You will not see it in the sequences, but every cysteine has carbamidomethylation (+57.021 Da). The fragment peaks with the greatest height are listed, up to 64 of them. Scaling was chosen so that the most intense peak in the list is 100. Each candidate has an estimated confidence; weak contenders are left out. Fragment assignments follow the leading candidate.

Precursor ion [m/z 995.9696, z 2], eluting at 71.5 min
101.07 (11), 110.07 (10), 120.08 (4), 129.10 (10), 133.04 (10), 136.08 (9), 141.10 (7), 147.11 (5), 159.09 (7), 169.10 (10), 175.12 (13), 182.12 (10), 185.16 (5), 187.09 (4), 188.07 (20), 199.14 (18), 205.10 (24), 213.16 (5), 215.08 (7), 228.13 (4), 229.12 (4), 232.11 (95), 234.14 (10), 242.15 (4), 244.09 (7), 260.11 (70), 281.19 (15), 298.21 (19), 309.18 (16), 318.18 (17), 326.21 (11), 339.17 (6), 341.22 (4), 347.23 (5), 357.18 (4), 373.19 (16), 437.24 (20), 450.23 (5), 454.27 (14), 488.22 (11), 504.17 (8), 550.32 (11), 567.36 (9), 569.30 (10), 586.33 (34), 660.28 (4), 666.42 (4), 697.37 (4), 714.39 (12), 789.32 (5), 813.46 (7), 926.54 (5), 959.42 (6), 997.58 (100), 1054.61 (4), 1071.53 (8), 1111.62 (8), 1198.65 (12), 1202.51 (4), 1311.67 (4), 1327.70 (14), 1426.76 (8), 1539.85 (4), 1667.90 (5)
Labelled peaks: 101.07 = immonium Q, 133.04 = a1, 159.09 = immonium W, 205.10 = y1, 232.11 = a2, 260.11 = b2, 318.18 = y2, 357.18 = internal-LDQ, 373.19 = b3, 488.22 = b4, 504.17 = internal-PSM[Oxidation]GD, 1071.53 = b9, 1311.67 = y12-CH4SO
Match: CVLDQGIERPSM[Oxidation]GDVLW
Confidence: moderate, 75%
Lower-ranked matches: -
Precursor neutral mass: 1989.925 Da

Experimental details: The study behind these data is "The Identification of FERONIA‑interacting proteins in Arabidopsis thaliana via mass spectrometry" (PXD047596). Sample: Arabidopsis thaliana. enzyme=trypsin. MS2 spectra: HCD, acquired on Q Exactive HF-X.